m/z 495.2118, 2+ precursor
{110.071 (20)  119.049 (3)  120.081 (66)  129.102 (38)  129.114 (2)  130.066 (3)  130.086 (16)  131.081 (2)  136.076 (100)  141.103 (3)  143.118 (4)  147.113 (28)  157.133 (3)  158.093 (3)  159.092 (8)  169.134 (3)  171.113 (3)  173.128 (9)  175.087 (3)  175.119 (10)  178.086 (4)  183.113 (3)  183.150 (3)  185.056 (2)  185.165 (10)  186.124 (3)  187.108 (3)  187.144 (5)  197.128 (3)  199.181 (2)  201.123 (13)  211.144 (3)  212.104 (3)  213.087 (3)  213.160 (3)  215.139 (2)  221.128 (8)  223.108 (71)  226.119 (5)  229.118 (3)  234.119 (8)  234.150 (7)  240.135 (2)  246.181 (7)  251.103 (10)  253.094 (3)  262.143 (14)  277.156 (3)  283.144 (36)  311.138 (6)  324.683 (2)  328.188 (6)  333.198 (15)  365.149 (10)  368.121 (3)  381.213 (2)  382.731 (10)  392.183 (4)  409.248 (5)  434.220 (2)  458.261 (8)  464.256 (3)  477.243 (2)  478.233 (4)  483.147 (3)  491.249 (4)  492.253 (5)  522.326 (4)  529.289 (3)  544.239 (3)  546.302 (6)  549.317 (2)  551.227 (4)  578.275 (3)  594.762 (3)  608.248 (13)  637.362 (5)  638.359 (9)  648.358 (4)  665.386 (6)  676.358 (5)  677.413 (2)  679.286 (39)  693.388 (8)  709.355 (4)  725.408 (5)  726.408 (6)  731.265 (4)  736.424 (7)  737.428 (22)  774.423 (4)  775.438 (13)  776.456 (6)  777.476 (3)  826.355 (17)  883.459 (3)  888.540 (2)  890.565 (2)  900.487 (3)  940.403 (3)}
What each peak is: 147.113: y1, 262.143: y2, 365.149: y3, 551.227: y4, 608.248: y5, 679.286: y6, 826.355: y7, 311.138: b2, 129.102: y1-H2O, 130.086: y1-NH3, 283.144: a2, 120.081: F immonium, 136.076: Y immonium, 159.092: W immonium
Top hit: YFAGWCDK (prob. 0.99)
Modified residues: none | Molecular formula: C47H60N10O12S | Calculated monoisotopic mass: 988.4113 Da | Precursor error: -2.3 ppm | Intensity explained: 45% | Cleavages seen: 7 of 7 | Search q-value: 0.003 | Neutral mass: 988.409 Da

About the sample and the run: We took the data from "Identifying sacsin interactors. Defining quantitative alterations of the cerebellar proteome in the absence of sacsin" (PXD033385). The study's record names Homo sapiens and Mus musculus. Sample conditions: strain: C57BL/6; material: cerebellum; genotype: wild type; extract: whole tissue lysate (8 M urea); method: Orbitrap Exploris 480. The protease here was trypsin. Ions fragmented via HCD.